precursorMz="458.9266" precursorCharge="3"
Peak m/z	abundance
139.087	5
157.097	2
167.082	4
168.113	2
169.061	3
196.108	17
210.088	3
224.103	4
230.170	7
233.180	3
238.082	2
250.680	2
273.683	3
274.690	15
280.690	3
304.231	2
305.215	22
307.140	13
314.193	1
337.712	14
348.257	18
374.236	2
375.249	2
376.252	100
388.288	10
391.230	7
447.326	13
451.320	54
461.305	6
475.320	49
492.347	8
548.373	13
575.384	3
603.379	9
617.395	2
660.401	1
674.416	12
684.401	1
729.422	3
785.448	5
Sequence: [TMTpro]-AVQGS[Phospho]PK[TMTpro] (almost certain, 99%)
PTMs: a TMTpro tag on the N-terminus, phosphorylation on S5 and a TMTpro tag on K7; Elemental formula: C45[13C]14H102N11[15N]4O19P; Precursor error: +1.1 ppm; Share of listed intensity explained: 74%; Cleavages seen: 6 of 6; Source protein: Homeobox protein ARX (ARX, Q96QS3); Position in protein: 63-69; Neutral mass: 1373.758 Da; Order not shown by the fragments: none
Annotated peaks: {"y2 2+": 274.690, "whole tag": 305.215, "y4-H3PO4 2+": 337.712, "a1": 348.257, "b1": 376.252, "a2": 447.326, "y1": 451.320, "b2": 475.320, "y2": 548.373, "a3": 575.384, "b3": 603.379, "y3-H3PO4": 617.395, "b4": 660.401, "y4-H3PO4": 674.416, "b5-H3PO4": 729.422}

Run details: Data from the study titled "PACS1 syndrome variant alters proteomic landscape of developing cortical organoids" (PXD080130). Sample species: Homo sapiens. Proteins were subjected to digestion with trypsin. Instrument and fragmentation method: Orbitrap Fusion Lumos, HCD.